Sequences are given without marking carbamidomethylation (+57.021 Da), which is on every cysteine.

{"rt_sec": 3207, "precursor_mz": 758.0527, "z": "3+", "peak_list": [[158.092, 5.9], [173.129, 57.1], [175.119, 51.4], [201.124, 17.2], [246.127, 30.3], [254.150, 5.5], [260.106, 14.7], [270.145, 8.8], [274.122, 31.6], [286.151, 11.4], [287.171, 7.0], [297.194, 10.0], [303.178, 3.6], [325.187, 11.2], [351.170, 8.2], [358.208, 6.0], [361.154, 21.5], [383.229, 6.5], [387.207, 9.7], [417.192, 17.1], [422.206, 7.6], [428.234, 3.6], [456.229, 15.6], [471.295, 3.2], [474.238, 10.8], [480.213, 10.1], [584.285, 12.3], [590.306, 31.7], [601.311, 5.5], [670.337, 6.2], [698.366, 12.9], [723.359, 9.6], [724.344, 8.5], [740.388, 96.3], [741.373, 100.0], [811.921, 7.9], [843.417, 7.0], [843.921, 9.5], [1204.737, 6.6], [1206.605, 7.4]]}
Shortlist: {"TVCLIPSSAHGTNAASAVLAGM(ox)K": "90%"}
Mods: oxidation on M22; Theoretical neutral mass: 2271.1351 Da; Cleavages seen: 7 of 22; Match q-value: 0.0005; Observed mass: 2271.136 Da; Residues whose order the peaks leave open: T1-V2, P6-H10, G11-L19, G21-K23
Matched peaks: 173.13 = a2+ | 201.12 = b2+ | 287.17 = y3-CH4SO+ | 351.17 = y3+ | 358.21 = y4-CH4SO+ | 361.15 = b3+ | 387.21 = internal CLI | 422.21 = y4+ | 456.23 = b4-H2O+ | 471.30 = y5-CH4SO+ | 474.24 = b4+ | 843.42 = y18++ | 843.92 = y18++ iso1 | 1206.61 = y13+

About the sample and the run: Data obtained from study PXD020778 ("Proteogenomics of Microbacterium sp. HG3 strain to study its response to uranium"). The analysed material came from Microbacterium sp. Experimental condition: strain: HG3. Digest: trypsin. Acquisition instrument: Q Exactive HF.